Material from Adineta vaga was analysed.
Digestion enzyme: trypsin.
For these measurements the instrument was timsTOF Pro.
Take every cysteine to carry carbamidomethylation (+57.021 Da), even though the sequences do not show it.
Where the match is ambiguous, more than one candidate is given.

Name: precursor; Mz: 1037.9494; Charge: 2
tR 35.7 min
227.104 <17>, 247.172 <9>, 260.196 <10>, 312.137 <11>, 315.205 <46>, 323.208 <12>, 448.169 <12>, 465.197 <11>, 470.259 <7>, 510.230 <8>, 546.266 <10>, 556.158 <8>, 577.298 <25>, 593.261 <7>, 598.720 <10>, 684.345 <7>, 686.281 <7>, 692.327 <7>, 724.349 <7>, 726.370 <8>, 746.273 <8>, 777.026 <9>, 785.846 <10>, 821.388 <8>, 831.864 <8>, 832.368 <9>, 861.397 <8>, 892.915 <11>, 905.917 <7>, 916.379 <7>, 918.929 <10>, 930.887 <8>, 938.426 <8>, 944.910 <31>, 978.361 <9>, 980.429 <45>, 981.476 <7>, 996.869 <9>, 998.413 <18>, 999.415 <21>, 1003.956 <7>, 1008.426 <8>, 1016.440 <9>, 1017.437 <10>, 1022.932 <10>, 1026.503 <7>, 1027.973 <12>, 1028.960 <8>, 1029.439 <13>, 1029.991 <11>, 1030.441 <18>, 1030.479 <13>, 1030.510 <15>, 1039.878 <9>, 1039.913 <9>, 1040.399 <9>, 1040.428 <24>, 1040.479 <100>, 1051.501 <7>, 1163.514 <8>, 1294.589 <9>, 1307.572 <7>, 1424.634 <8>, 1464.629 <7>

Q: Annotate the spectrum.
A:
315.205 → y3
980.429 → y18^2
944.910 → y17^2
577.298 → y5
1029.439 → precursor-NH3^2
832.368 → y15^2 iso1
1028.960 → precursor-H2O^2
1163.514 → y10
831.864 → y15^2
593.261 → b6-H2O
1464.629 → y13
916.379 → b17^2
692.327 → y6

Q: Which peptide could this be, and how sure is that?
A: {"DAPEPTGDEREDADFDAPK": "99%"}

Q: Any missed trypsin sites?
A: The peptide has 1, after R10.

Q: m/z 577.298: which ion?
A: The signal at m/z 577.298 is annotated y5: the last 5 residues (FDAPK), charge 1+.